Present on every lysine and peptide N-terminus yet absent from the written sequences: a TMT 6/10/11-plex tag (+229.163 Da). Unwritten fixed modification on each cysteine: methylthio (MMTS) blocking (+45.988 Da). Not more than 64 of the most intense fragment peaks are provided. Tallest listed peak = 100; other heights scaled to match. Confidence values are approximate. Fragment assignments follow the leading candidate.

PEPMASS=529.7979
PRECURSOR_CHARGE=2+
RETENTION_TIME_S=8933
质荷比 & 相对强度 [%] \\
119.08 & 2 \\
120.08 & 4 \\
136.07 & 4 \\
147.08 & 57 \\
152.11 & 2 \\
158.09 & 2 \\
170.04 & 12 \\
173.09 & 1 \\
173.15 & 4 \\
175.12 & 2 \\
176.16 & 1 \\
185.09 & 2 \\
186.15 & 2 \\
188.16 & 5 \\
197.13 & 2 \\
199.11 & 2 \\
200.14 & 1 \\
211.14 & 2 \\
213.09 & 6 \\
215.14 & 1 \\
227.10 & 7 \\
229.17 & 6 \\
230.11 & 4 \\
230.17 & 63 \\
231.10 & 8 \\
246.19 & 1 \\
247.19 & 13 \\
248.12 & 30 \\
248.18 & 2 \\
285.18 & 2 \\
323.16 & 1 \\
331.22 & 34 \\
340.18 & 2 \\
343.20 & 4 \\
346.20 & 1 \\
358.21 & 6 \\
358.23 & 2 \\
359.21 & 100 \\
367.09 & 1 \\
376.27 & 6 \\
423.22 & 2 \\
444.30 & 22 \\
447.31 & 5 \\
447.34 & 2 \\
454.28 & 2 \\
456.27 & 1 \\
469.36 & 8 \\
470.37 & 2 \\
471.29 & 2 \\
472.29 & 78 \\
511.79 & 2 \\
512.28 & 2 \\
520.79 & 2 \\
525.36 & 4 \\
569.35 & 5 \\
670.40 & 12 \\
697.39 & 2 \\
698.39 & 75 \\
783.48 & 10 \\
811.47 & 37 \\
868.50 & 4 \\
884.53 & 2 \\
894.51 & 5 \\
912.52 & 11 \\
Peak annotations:
147.08,y1
248.12,y2
359.21,b1
472.29,b2
569.35,b3
698.39,b4
811.47,b5
912.52,b6
230.11,y2-H2O
231.10,y2-NH3
343.20,y3-H2O
454.28,b2-H2O
894.51,b6-H2O
331.22,a1
444.30,a2
670.40,a4
783.48,a5
884.53,a6
520.79,precursor-H2O++
197.13,int. LT-H2O
199.11,int. PE-CO
211.14,int. IP
215.14,int. LT
227.10,int. PE
340.18,int. IPE
230.17,whole tag
Interpretation: EIPELTQ
Confidence in the match: 99%
Other contenders: none
PTMs: only the fixed ones
Mass error: -4.3 ppm
Bonds covered: 6 of 6
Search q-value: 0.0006

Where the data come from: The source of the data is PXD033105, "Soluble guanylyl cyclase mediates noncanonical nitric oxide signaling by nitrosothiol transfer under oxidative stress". Species listed for the study: Mus musculus and Rattus norvegicus. Enzymatic digestion was performed using trypsin. The instrument was Q Exactive HF.